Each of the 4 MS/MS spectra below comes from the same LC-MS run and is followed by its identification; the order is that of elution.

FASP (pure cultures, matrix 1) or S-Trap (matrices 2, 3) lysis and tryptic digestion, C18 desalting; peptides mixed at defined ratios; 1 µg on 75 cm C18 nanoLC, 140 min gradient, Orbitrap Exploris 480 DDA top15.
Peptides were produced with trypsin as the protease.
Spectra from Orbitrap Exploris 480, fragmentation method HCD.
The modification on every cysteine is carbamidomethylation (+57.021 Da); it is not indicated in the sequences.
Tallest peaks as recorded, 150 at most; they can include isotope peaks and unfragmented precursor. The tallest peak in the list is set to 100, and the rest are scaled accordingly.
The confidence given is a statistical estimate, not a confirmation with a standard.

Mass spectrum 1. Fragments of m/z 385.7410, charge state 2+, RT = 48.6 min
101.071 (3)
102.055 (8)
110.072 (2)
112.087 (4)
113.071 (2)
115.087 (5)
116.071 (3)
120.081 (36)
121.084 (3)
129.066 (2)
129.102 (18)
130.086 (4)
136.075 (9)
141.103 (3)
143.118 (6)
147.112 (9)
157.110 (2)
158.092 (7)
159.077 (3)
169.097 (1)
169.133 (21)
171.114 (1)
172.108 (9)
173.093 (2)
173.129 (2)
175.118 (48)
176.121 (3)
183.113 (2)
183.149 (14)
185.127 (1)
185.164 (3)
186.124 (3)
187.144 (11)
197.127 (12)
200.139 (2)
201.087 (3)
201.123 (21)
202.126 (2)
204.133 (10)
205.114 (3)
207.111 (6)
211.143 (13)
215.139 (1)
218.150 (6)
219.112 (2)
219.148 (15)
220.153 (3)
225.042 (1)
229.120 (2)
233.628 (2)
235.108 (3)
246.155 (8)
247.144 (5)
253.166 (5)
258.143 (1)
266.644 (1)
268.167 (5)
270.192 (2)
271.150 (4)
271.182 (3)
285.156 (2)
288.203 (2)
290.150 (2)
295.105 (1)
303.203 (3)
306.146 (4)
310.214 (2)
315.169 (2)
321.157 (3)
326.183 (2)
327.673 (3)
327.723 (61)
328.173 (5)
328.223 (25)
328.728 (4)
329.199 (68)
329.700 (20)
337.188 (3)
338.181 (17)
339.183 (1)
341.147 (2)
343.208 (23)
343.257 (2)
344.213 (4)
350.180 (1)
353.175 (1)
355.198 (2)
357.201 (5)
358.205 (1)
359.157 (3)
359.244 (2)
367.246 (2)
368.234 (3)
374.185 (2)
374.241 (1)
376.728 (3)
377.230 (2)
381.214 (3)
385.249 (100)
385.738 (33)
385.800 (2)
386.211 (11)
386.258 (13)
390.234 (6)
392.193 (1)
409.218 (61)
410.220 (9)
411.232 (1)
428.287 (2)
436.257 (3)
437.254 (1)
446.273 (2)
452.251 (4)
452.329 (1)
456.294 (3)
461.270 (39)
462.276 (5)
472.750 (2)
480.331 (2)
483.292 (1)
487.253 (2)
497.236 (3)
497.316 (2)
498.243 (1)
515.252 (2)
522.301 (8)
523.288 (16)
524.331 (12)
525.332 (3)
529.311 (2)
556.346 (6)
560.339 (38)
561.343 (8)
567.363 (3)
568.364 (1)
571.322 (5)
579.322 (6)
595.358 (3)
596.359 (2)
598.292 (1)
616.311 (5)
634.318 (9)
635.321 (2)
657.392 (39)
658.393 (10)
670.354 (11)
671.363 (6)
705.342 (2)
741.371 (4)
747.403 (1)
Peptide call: LPVASVGK
P(correct): 0.99
Peak annotations: y1-18 129.102, y1-17 130.086, y1 147.112, a2 183.149, y2-18 186.124, y2 204.133, b2 211.143, int(VAS) 258.143, int(PVA) 268.167, y3 303.203, b3 310.214, y7^2 329.199, y7^2 13C 329.700, int(PVAS) 355.198, precursor^2 385.738, y4 390.234, y5 461.270, y5 13C 462.276, y6 560.339, y6 13C 561.343, y7 657.392, y7 13C 658.393
Likely co-fragmented peptide: FKAETGIAYR, charge 3, m/z 385.88; its peaks: y1 175.118, y2 338.181, y3 409.218, y4 522.301, y5 579.322, b6 634.318, b7 747.403

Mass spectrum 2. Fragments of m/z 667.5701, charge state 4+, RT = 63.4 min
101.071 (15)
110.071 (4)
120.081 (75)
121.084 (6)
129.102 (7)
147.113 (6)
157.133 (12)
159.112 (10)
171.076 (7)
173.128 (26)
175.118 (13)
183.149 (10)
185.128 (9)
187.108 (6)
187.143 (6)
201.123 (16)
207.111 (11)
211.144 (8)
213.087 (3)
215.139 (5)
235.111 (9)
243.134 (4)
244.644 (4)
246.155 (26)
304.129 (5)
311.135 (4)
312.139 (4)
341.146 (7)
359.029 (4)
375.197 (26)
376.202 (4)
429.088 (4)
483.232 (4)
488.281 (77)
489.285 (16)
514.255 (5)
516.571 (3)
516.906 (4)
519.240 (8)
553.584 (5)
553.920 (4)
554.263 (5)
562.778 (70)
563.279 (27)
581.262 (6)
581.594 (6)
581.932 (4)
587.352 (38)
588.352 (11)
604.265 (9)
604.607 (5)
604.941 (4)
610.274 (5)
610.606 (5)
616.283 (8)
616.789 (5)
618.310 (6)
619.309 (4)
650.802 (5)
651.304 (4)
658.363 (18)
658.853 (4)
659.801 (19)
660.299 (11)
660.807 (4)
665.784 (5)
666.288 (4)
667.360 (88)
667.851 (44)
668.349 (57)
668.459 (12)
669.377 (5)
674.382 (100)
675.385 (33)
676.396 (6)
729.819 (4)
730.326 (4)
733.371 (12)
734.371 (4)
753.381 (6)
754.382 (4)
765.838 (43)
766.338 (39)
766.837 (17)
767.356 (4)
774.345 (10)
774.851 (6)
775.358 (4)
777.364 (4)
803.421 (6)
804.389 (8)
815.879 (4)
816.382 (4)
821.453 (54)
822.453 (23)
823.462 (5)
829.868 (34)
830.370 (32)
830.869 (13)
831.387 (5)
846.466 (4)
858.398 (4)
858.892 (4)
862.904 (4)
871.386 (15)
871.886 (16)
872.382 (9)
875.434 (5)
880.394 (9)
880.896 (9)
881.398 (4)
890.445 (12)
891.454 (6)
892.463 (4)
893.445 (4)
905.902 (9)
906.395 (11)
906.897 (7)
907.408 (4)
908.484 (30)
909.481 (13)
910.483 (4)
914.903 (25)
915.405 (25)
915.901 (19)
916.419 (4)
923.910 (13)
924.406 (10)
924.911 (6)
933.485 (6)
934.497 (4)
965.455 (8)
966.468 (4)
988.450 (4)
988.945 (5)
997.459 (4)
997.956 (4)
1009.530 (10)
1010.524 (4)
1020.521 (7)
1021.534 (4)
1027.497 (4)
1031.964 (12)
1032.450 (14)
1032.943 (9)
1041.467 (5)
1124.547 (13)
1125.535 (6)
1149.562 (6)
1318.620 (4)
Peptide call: SIVCHRPDHESPDQTSFSVIEAR
P(correct): 0.99
Peak annotations: Q immonium 101.071, H immonium 110.071, F immonium 120.081, F immonium 13C 121.084, int(SV-28) 159.112, a2 173.128, y1 175.118, int(SV) 187.108, b2 201.123, int(PD) 213.087, int(IE-28) 215.139, int(IE) 243.134, y4^2 244.644, y2 246.155, int(PDQ) 341.146, y3 375.197, y3 13C 376.202, b8^2 483.232, y4 488.281, y4 13C 489.285, b14^3 553.584, b14^3 13C 553.920, y5 587.352, y5 13C 588.352, b10^2 616.283, b10^2 13C 616.789, b11-18^2 650.802, b11-18^2 13C 651.304, b11^2 659.801, b11^2 13C 660.299, y6 674.382, y6 13C 675.385, b6 753.381, b6 13C 754.382, b13^2 765.838, b13^2 13C 766.338, b13^2 13C2 766.837, y7 821.453, y7 13C 822.453, y7 13C2 823.462, b14^2 829.868, b14^2 13C 830.370, b14^2 13C2 830.869, b15-18^2 871.386, b15-18^2 13C 871.886, b15-18^2 13C2 872.382, b15^2 880.394, b15^2 13C 880.896, b15^2 13C2 881.398, y8 908.484, y8 13C 909.481, y8 13C2 910.483, b16-18^2 914.903, b16-18^2 13C 915.405, b16-18^2 13C2 915.901, b16^2 923.910, b16^2 13C 924.406, b16^2 13C2 924.911, b8 965.455, b17-18^2 988.450, b17-18^2 13C 988.945, y9 1009.530, b18-18^2 1031.964, b18-17^2 1032.450, b18-17^2 13C 1032.943

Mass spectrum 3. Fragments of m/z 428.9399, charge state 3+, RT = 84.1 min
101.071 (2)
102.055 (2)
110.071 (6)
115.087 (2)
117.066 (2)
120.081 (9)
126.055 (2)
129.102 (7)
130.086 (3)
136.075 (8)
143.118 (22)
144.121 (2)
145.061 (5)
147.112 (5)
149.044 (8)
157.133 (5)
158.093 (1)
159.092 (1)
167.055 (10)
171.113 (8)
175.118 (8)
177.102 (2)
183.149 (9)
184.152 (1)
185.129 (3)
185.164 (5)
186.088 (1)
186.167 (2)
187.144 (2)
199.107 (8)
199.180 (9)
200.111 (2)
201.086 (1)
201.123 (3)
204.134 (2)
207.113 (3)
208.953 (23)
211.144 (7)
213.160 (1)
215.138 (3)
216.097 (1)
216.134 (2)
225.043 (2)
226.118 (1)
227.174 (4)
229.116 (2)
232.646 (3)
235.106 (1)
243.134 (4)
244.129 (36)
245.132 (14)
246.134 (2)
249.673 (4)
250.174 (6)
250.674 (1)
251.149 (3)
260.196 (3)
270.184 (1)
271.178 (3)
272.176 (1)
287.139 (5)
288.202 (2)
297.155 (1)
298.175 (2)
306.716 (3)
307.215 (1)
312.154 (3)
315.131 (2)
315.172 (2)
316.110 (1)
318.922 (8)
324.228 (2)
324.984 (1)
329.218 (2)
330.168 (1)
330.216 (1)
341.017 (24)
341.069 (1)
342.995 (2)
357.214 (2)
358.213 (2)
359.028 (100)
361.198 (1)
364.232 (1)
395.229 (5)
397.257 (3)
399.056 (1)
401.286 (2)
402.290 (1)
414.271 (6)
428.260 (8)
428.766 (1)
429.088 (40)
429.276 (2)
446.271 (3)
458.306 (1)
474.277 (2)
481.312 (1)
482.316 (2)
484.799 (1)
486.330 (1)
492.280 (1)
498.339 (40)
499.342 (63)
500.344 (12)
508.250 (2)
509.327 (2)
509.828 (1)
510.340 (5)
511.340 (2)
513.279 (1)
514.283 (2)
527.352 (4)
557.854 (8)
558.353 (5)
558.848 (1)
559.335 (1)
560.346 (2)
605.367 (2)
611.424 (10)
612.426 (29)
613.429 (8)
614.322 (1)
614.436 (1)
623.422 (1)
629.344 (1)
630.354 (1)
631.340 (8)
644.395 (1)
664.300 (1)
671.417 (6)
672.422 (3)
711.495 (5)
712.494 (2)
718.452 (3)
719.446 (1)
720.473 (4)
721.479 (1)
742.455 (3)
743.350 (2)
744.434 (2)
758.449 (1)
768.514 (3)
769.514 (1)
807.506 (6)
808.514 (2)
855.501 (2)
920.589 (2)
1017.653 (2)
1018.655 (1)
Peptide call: AVPPISPIIHIK
P(correct): 0.90
Peak annotations: H immonium 110.071, y1-18 129.102, y1-17 130.086, a2 143.118, a2 13C 144.121, y1 147.112, b2 171.113, y2 260.196, y3 397.257, y9^2 509.327, y9^2 13C 509.828, y4 510.340, y4 13C 511.340, y10^2 557.854, y10^2 13C 558.353, y5 623.422, y6 720.473, y6 13C 721.479, y7 807.506, y7 13C 808.514, y8 920.589, y9 1017.653, y9 13C 1018.655

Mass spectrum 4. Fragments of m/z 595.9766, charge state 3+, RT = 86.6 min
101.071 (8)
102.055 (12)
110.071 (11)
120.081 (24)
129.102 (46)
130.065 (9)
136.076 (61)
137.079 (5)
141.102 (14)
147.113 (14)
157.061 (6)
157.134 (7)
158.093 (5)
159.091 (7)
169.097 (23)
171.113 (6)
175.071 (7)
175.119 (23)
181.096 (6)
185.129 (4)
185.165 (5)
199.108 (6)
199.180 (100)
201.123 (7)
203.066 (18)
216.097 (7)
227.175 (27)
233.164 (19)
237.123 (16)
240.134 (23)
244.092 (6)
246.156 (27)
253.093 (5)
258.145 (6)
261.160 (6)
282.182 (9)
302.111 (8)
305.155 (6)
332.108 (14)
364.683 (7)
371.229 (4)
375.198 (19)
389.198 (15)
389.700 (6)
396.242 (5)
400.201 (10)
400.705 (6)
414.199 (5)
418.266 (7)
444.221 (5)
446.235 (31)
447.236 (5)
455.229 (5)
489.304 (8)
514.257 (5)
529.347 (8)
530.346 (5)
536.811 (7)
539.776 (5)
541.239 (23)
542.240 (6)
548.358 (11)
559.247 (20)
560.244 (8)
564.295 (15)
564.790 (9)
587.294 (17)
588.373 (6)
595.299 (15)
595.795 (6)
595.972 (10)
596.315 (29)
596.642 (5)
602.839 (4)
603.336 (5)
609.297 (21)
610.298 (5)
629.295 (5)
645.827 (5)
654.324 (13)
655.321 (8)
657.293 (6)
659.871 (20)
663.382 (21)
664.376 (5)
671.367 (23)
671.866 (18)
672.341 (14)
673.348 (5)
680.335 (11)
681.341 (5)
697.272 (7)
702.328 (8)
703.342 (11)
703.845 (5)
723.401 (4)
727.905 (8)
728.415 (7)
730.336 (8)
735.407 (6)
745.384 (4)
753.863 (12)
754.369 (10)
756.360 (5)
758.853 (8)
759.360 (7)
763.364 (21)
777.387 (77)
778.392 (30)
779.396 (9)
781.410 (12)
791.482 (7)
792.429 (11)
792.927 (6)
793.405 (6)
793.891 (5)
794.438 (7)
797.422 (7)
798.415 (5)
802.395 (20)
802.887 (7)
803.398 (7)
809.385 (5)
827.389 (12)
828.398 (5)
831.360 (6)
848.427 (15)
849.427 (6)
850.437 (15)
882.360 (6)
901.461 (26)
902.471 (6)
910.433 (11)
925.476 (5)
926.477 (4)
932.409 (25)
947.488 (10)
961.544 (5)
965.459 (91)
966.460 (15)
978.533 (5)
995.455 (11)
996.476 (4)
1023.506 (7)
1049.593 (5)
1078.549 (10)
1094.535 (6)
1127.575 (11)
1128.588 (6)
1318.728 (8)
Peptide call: SDELHDQGLKDLFLR
P(correct): 0.90
Peak annotations: Q immonium 101.071, E immonium 102.055, H immonium 110.071, F immonium 120.081, y1-17 158.093, a2 175.071, y1 175.119, b2 203.066, b3 332.108, y6^2 396.242, y4-18 530.346, y9-17^2 536.811, y4 548.358, precursor^3 595.972, y10^2 602.839, y10^2 13C 603.336, y5 663.382, y11^2 671.367, y11^2 13C 671.866, b6 697.272, y12^2 727.905, y6 791.482, y13^2 792.429, y13^2 13C 792.927, b8 882.360